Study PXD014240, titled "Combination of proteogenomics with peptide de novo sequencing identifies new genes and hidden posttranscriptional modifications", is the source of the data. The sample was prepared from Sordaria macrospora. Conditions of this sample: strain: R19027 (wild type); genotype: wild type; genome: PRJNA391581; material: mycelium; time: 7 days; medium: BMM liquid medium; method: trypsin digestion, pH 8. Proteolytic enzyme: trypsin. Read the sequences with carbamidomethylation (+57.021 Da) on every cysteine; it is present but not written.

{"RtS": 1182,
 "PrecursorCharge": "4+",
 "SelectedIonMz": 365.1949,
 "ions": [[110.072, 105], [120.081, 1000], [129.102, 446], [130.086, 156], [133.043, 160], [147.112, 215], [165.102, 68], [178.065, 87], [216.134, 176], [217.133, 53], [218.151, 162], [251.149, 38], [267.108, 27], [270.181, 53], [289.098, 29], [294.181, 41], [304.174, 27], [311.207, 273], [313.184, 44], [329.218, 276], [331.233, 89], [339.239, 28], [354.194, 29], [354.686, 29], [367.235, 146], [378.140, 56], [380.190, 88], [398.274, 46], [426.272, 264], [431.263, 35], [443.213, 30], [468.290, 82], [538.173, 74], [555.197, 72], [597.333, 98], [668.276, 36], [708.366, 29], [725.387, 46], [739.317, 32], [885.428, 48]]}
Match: SKLPFCQEHLAK (99%)
Modifications: only the fixed ones | Chemical formula: C65H104N18O18S | Calculated monoisotopic mass: 1456.7497 Da | Error: +0.6 ppm | Matched intensity: 84% | Cleavages seen: 10 of 11 | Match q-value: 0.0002 | Source protein: CENP-V/GFA domain-containing protein (SMACR_06573, A0A8S8ZSD7) | Taxon: Sordaria macrospora | Residues the ladder does not order: S1-K2
Ion assignments: 110.072 [immonium H] | 120.081 [immonium F] | 129.102 [y1-18] | 130.086 [y1-17] | 133.043 [immonium C(cam)] | 147.112 [y1] | 216.134 [b2] | 218.151 [y2] | 251.149 [HL internal] | 267.108 [EH internal] | 289.098 [CQ internal] | 311.207 [b3-18] | 329.218 [b3] | 331.233 [y3] | 339.239 [KLP internal] | 354.194 [y6-18^2+] | 354.686 [y6-17^2+] | 380.190 [EHL internal] | 398.274 [a4] | 426.272 [b4] | 443.213 [y7^2+] | 468.290 [y4] | 555.197 [CQEH internal] | 597.333 [y5] | 708.366 [y6-17] | 725.387 [y6] | 885.428 [y7]